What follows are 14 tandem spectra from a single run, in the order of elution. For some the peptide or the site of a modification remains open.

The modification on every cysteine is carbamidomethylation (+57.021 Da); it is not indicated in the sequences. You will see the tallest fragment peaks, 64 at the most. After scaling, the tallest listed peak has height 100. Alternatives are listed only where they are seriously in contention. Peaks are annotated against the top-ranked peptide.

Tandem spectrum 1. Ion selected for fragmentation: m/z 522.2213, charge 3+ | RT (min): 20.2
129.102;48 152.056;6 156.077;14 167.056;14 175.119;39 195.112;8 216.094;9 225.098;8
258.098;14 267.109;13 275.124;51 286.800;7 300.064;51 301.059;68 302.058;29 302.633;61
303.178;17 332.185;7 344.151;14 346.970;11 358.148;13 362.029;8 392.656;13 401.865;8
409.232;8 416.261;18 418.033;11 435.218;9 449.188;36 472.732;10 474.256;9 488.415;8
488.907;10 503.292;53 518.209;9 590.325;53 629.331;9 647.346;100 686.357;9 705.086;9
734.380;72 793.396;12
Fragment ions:
y1	175.12
y2	303.18
y3	416.26
y4	503.29
y5	590.33
y6	647.35
y7	734.38
b2	275.12
y6-H2O	629.33
b4-H3PO4++	216.09
b5-H3PO4	518.21
Putative peptide: HHS[Phospho]SSSQSGSSIQR, doubtful; alternatively HHSSSS[Phospho]QSGSSIQR, doubtful; alternatively HHSSS[Phospho]SQSGSSIQR, doubtful; alternatively HHSS[Phospho]SSQSGSSIQR, doubtful
Precursor neutral mass: 1563.642 Da

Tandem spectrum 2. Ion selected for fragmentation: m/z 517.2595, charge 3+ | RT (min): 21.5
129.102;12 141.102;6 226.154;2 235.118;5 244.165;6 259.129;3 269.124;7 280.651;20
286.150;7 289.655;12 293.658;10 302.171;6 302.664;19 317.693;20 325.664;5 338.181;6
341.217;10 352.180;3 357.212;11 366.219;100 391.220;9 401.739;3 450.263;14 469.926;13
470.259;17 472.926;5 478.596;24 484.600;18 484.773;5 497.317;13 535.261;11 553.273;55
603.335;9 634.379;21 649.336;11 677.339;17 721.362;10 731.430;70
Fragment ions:
y2	244.17
y3	341.22
y4	497.32
y5	634.38
y5++	317.69
y6	731.43
y6++	366.22
y7++	401.74
y8++	450.26
b2	286.15
y1-H2O	129.10
y2-H2O	226.15
y9-H3PO4++	484.77
b2-NH3	269.12
b5-H3PO4	553.27
b6-H3PO4++	325.66
b7-H3PO4	721.36
prec-H3PO4+++	484.60
internal PH	235.12
internal PHR	391.22
Putative peptide: ERPTS[Phospho]PAPHRPPK, fairly confident
Monoisotopic mass: 1548.7562 Da
Share of listed intensity explained: 66%
Precursor neutral mass: 1548.757 Da

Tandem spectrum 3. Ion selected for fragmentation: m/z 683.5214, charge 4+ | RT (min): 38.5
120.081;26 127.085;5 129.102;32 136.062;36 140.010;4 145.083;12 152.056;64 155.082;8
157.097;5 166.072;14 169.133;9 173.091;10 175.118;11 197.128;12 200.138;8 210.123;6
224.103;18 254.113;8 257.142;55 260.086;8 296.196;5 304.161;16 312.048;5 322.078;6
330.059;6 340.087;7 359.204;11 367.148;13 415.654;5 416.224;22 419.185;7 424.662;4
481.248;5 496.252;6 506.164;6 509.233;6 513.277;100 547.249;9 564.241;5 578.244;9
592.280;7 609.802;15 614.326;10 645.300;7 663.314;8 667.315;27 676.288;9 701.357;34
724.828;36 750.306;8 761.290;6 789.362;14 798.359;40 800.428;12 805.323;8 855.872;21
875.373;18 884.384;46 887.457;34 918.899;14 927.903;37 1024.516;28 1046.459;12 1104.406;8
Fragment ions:
y1	175.12
y3	359.20
y4	416.22
y5	513.28
y5++	257.14
y6	614.33
y7	701.36
y8	800.43
y9	887.46
y10	1024.52
y12++	609.80
y13++	667.32
y14++	724.83
y15++	798.36
y16++	855.87
y17++	884.38
y18++	927.90
b2	173.09
b3	340.09
y5-NH3	496.25
y15-H2O++	789.36
y17-H2O++	875.37
y18-H2O++	918.90
b2-H2O	155.08
b3-H2O	322.08
b5-H3PO4	506.16
internal SGD	260.09
Imm-F	120.08
Putative peptide: ATS[Phospho]PS[Phospho]SSVSGDFDDGHHSVSTPGPSR, tentative; alternatively ATS[Phospho]PSS[Phospho]SVSGDFDDGHHSVSTPGPSR, doubtful; alternatively AT[Phospho]S[Phospho]PSSSVSGDFDDGHHSVSTPGPSR, doubtful; alternatively ATS[Phospho]PSSS[Phospho]VSGDFDDGHHSVSTPGPSR, doubtful
Precursor neutral mass: 2730.056 Da

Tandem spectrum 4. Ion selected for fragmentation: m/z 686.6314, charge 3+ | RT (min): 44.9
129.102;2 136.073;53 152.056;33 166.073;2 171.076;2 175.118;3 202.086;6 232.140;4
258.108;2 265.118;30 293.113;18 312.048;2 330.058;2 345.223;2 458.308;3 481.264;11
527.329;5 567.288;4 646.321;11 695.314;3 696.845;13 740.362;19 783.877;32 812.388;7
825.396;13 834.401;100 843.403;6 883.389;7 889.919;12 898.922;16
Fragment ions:
y1	175.12
y2	232.14
y3	345.22
y4	458.31
y12++	695.31
y16++	883.39
b2	293.11
y5-H3PO4	527.33
y8-H3PO4++	481.26
y10-H3PO4++	567.29
y12-H3PO4++	646.32
y13-H3PO4++	696.85
y14-H3PO4++	740.36
y15-H3PO4++	783.88
y16-H3PO4++	834.40
y17-H3PO4++	898.92
a2	265.12
Imm-Y	136.07
Putative peptide: YETSSTSAGDRYDS[Phospho]LLGR, confident
Monoisotopic mass: 2056.8739 Da
Share of listed intensity explained: 79%
Precursor neutral mass: 2056.872 Da

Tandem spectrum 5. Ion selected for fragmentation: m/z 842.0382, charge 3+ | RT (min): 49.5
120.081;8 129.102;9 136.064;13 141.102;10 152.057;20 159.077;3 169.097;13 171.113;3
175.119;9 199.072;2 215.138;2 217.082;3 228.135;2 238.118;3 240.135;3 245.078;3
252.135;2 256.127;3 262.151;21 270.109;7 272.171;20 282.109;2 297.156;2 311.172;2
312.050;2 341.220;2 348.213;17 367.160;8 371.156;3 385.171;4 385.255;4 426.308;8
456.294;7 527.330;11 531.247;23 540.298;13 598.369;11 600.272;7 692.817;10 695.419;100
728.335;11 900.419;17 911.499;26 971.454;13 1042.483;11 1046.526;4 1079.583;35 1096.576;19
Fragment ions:
y1	175.12
y2	272.17
y3	385.26
y4	456.29
y5	527.33
y6	598.37
y7	695.42
y7++	348.21
y9	911.50
y11	1079.58
y11++	540.30
b2	159.08
b3-H2O	270.11
b4-H2O	371.16
internal PA-CO	141.10
internal PA	169.10
internal SE-H2O	199.07
internal TL	215.14
internal SE	217.08
internal PAS-H2O	238.12
internal PAA	240.14
internal ED	245.08
internal PAS	256.13
internal PAAA	311.17
internal PASE	385.17
Putative peptide: ASETLSGTGSEEDT[Phospho]PASEPAAALPR, doubtful; alternatively ASETLS[Phospho]GTGSEEDTPASEPAAALPR, doubtful; alternatively ASETLSGTGS[Phospho]EEDTPASEPAAALPR, doubtful; alternatively ASET[Phospho]LSGTGSEEDTPASEPAAALPR, doubtful
Precursor neutral mass: 2523.093 Da

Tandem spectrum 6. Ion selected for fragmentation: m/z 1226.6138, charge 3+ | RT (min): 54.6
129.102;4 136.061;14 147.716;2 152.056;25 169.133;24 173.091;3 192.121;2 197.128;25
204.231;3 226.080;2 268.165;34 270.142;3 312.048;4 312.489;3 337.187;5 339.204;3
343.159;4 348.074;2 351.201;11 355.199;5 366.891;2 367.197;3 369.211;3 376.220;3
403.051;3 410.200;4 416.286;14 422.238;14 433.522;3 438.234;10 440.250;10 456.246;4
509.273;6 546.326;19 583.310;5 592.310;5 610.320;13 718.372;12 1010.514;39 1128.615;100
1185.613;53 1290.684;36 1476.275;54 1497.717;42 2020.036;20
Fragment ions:
y3	376.22
y5	546.33
y7	718.37
y14	1497.72
y19	2020.04
y19++	1010.51
b2	173.09
b3	270.14
b4	369.21
b5	440.25
y1-H2O	129.10
y23-H3PO4++	1185.61
y25-H3PO4++	1290.68
b4-H2O	351.20
b5-H2O	422.24
b6-H2O	509.27
b7-H2O	610.32
internal PV-CO	169.13
internal PV	197.13
internal APV	268.17
internal APVA	339.20
internal ENV	343.16
internal PVAS	355.20
internal PVAST	456.25
internal PSSTPI	583.31
Putative peptide: TAPVASTPSSTPIPALS[Phospho]PPTKVPEPNENVGDAVQTK, fairly confident
Monoisotopic mass: 3676.8237 Da
Share of listed intensity explained: 60%
Precursor neutral mass: 3676.820 Da

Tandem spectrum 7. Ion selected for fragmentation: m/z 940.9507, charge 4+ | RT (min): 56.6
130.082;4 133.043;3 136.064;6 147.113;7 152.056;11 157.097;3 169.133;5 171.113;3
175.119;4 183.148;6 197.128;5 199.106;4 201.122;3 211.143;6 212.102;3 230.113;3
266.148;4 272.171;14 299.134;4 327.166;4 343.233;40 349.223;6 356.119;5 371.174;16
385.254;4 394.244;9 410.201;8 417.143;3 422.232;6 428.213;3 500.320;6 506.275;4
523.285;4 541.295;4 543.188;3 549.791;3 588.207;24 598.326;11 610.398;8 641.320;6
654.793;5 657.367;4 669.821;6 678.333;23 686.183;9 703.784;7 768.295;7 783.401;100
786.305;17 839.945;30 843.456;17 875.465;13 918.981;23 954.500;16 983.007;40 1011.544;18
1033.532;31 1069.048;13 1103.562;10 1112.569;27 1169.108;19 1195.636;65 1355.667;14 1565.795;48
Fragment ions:
y1	175.12
y2	272.17
y3	385.25
y7	843.46
y7++	422.23
y9	1011.54
y9++	506.28
y10++	549.79
y11	1195.64
y12	1355.67
y12++	678.33
y14	1565.80
y14++	783.40
y15++	839.95
y16++	875.47
y17++	918.98
y18++	954.50
y19++	983.01
y20++	1033.53
y21++	1069.05
y22++	1112.57
y23++	1169.11
b6	686.18
y12-NH3++	669.82
y22-H2O++	1103.56
b4-H3PO4	417.14
b6-H3PO4	588.21
b8-H3PO4	786.31
internal PT-CO	171.11
internal LP-CO	183.15
internal PT	199.11
internal IS	201.12
internal LP	211.14
internal NP	212.10
internal TGA	230.11
internal PAP	266.15
internal PTGA	327.17
internal PLC	371.17
internal NPTP	410.20
internal PTGAT	428.21
internal PTGATI	541.30
Imm-C(cam)	133.04
Putative peptide: TMS[Phospho]DGNPTPTGATIISATGASALPLCPSPAPHSHLPR, tentative; alternatively T[Phospho]MSDGNPTPTGATIISATGASALPLCPSPAPHSHLPR, doubtful
Precursor neutral mass: 3759.774 Da

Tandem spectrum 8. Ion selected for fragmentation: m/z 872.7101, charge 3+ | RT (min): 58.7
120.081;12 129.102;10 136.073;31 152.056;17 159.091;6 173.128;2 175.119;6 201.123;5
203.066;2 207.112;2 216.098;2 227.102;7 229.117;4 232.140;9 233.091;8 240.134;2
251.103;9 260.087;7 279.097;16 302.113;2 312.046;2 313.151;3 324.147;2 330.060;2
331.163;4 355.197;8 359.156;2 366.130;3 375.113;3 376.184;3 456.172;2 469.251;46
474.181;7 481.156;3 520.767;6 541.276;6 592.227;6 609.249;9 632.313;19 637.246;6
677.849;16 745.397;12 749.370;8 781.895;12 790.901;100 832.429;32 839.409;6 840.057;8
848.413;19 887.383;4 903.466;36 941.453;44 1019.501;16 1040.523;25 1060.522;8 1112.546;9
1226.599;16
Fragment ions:
y1	175.12
y2	232.14
b2	279.10
b3	366.13
b4	481.16
b6	637.25
b15++	887.38
y5-H3PO4	469.25
y6-H3PO4	632.31
y7-H3PO4	745.40
y8-H3PO4	832.43
y9-H3PO4	903.47
y10-H3PO4	1040.52
y10-H3PO4++	520.77
y11-H3PO4	1226.60
y12-H3PO4++	677.85
y14-H3PO4++	790.90
y15-H3PO4++	848.41
y16-H3PO4++	941.45
y18-H3PO4++	1019.50
a2	251.10
a6	609.25
prec-H3PO4+++	840.06
internal SL-CO	173.13
internal SL	201.12
internal DS	203.07
internal PE	227.10
internal SDG	260.09
internal WD	302.11
internal WH	324.15
internal PEK	355.20
internal SDGV	359.16
internal DSDG	375.11
internal PEKW	541.28
internal PEKWHA	749.37
Imm-W	159.09
Putative peptide: YDSDGVWDPEKWHASLYPAS[Phospho]GR, confident
Monoisotopic mass: 2615.1118 Da
Share of listed intensity explained: 78%
Precursor neutral mass: 2615.108 Da

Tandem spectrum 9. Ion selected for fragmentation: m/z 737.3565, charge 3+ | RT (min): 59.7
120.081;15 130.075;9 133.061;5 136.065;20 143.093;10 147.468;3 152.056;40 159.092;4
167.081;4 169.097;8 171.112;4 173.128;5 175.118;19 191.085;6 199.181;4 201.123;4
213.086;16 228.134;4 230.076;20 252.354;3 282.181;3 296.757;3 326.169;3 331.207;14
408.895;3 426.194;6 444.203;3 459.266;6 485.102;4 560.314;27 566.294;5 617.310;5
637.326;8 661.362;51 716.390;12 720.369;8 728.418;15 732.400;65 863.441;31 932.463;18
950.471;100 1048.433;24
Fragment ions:
y1	175.12
y3	331.21
y4	459.27
y5	560.31
y6	661.36
y7	732.40
y8	863.44
y9	950.47
b2	171.11
b3	228.13
b11	1048.43
y9-H2O	932.46
b7-H3PO4	566.29
b8-H3PO4	637.33
internal PA	169.10
internal PD	213.09
internal PDL	326.17
Putative peptide: AVGS[Phospho]PATATPDLVSMATTQGVR, tentative; alternatively AVGSPATAT[Phospho]PDLVSMATTQGVR, doubtful; alternatively AVGSPAT[Phospho]ATPDLVSMATTQGVR, doubtful
Precursor neutral mass: 2209.048 Da

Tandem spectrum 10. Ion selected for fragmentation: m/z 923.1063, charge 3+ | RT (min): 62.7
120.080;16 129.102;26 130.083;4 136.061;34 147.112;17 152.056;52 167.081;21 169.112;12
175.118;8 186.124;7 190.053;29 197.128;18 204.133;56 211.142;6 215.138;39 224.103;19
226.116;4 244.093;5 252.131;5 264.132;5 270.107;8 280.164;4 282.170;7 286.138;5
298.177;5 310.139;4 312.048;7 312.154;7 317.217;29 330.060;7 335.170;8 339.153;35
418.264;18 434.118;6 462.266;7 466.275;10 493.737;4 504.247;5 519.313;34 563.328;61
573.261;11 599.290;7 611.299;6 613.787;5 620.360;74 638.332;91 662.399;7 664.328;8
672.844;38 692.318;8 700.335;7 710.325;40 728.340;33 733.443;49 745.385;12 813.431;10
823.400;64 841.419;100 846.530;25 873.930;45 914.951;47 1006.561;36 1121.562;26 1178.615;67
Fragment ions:
y1	147.11
y2	204.13
y3	317.22
y4	418.26
y5	519.31
y6	620.36
y7	733.44
y8	846.53
y9	1006.56
y11	1178.62
y12++	638.33
b4	504.25
b6	728.34
b7	841.42
b11++	613.79
y1-H2O	129.10
y2-H2O	186.12
y13-H3PO4++	672.84
y18-H3PO4++	914.95
b5-H2O	573.26
b6-H2O	710.33
b7-H2O	823.40
a2	215.14
internal LP	211.14
internal PGD	270.11
internal LPS-H2O	280.16
internal LPS	298.18
Imm-F	120.08
Putative peptide: ELNFSHLPSNSVS[Phospho]PGDCLLTTTLGK, leaning; alternatively ELNFSHLPSNS[Phospho]VSPGDCLLTTTLGK, doubtful; alternatively ELNFSHLPS[Phospho]NSVSPGDCLLTTTLGK, doubtful
Precursor neutral mass: 2766.297 Da

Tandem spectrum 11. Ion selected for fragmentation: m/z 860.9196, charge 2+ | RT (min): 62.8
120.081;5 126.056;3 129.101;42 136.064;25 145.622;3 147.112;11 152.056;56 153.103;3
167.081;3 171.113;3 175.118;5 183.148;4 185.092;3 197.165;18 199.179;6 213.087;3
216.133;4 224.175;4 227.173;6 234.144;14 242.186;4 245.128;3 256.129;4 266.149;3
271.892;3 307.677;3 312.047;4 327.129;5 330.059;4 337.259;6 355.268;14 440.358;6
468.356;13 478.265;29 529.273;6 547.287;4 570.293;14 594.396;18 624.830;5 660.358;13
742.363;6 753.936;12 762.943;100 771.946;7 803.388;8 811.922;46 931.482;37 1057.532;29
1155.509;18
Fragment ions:
y1	147.11
y2	234.14
y4	478.27
b2	242.19
b3	355.27
b4	468.36
y1-H2O	129.10
y2-H2O	216.13
y5-H3PO4	547.29
y9-H3PO4	931.48
y11-H3PO4	1155.51
b2-H2O	224.18
b3-H2O	337.26
b6-H3PO4	594.40
a4	440.36
prec-H3PO4++	811.92
Imm-F	120.08
Putative peptide: KLLLGS[Phospho]PSSLS[Phospho]PFSK, fairly confident
Monoisotopic mass: 1719.8250 Da
Share of listed intensity explained: 43%
Precursor neutral mass: 1719.825 Da

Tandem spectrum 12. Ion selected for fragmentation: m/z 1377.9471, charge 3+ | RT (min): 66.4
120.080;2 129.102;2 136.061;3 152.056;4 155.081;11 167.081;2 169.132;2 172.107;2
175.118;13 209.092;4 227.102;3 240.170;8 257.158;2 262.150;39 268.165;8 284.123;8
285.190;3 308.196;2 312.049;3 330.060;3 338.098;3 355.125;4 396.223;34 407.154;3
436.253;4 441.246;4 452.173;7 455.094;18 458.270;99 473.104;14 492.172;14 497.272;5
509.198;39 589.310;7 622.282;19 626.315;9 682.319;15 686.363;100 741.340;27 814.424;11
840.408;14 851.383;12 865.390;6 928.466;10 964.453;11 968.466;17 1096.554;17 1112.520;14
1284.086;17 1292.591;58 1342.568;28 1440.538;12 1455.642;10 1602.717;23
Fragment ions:
y1	175.12
y2	262.15
y4	458.27
y5	589.31
y6	686.36
y7	814.42
y8	928.47
y12	1440.54
b3	355.13
b4	452.17
b5	509.20
b6	622.28
b8	851.38
y3-H2O++	172.11
y4-NH3	441.25
y10-H3PO4	1112.52
y12-H3PO4	1342.57
y13-H3PO4	1455.64
y23-H3PO4++	1292.59
b3-NH3	338.10
b5-NH3	492.17
internal PG	155.08
internal EP-H2O	209.09
internal EP	227.10
internal QK	257.16
internal PGL	268.17
internal EPG	284.12
internal PPL	308.20
internal PGLQ	396.22
internal PPLQ	436.25
internal PGLQT	497.27
internal PGLQTE	626.32
internal PPLQMD	682.32
Imm-F	120.08
Putative peptide: [Gln->pyro-Glu]-QNEPGLQTEDVQKPPLQMDNSVFLDDDS[Phospho]NQPMPVSR, fairly confident
Monoisotopic mass: 4130.8239 Da
Share of listed intensity explained: 76%
Precursor neutral mass: 4130.819 Da

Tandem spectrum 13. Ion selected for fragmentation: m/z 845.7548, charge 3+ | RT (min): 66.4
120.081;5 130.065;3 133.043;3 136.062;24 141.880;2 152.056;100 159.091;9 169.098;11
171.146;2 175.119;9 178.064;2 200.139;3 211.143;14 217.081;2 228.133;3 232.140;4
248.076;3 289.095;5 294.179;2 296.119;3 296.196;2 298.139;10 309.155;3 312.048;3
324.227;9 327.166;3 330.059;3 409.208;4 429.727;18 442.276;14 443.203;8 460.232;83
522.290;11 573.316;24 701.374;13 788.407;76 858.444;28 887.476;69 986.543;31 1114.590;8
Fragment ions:
y1	175.12
y2	232.14
y4	460.23
y5	573.32
y6	701.37
y7	788.41
y8	887.48
y9	986.54
y10	1114.59
y4-NH3	443.20
b2-H2O	169.10
b3-H2O	298.14
internal QV-CO	200.14
internal PL	211.14
internal SE	217.08
internal QV	228.13
internal PTQ-H2O	309.16
internal PLL	324.23
internal PTQ	327.17
Putative peptide: VSEPLLSATSAS[Phospho]PTQVVSQLPMGR, tentative; alternatively VS[Phospho]EPLLSATSASPTQVVSQLPMGR, doubtful; alternatively VSEPLLS[Phospho]ATSASPTQVVSQLPMGR, doubtful; alternatively VSEPLLSATS[Phospho]ASPTQVVSQLPMGR, doubtful
Precursor neutral mass: 2534.243 Da

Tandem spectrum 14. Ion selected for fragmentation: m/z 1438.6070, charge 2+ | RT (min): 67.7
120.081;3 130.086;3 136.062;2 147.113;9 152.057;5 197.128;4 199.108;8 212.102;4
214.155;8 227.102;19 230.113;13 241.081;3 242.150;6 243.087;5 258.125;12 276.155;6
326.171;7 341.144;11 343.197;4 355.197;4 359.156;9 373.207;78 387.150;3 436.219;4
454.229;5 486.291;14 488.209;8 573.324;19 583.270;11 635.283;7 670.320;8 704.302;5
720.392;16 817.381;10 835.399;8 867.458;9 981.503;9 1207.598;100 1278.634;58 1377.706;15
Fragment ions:
y1	147.11
y2	276.16
y3	373.21
y4	486.29
y5	573.32
y6	720.39
y7	867.46
y8	981.50
y10	1207.60
y11	1278.63
y12	1377.71
b2	242.15
b3	343.20
y1-NH3	130.09
y3-H2O	355.20
b3-NH3	326.17
b4-NH3	454.23
b5-NH3	583.27
a2	214.16
internal PE-CO	199.11
internal TQ-H2O	212.10
internal PE	227.10
internal TQ	230.11
internal PEN	341.14
internal TQE	359.16
internal QEE	387.15
internal PENFF	635.28
Imm-F	120.08
Putative peptide: QITQEEDDS[Phospho]DEEVAPENFFSLPEK, confident
Monoisotopic mass: 2875.1961 Da
Share of listed intensity explained: 86%
Precursor neutral mass: 2875.199 Da

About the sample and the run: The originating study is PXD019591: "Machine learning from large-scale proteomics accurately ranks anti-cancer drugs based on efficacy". Biological source: Homo sapiens. The sample: material: cancer cell line. Protein cleavage by trypsin. Instrument used: Q Exactive Plus.